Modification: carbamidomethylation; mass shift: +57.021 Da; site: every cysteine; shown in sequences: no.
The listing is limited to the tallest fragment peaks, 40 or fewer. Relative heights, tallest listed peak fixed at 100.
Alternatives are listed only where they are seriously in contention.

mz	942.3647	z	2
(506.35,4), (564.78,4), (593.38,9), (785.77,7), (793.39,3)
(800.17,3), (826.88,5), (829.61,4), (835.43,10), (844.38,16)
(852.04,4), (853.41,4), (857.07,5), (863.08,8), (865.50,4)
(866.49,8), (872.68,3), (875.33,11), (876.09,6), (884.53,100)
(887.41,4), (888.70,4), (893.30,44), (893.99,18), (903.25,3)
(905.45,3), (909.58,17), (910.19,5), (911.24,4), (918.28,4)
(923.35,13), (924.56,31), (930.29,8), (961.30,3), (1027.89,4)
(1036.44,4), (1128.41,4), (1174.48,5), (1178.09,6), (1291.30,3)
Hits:
- T(ph)HSTS(ph)SSIGSGESPFSR - 10%
- T(ph)HSTSS(ph)SIGSGESPFSR - 10%
- THS(ph)TS(ph)SSIGSGESPFSR - 10%
- THS(ph)TSS(ph)SIGSGESPFSR - 10%
- none of these - 60%
Same sequence; the site is what is uncertain.
Fragment ions (top candidate):
506.35 y(4)
593.38 y(5)
866.49 y(8)
923.35 y(9)
852.04 y(16)^2
961.30 b(8)
905.45 y(9)-H2O
893.30 precursor-H3PO4^2

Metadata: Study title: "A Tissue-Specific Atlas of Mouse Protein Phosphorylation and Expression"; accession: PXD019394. The specimen is from Mus musculus. The sample: run type: fraction series; material: testis; extract: phosphopeptides, SCX-IMAC enrichment; fraction: 5. Digested with trypsin. Peptides were fragmented with CID and the spectra were recorded on LTQ Orbitrap. Fragments were measured at unit resolution, so match them within 0.5 m/z.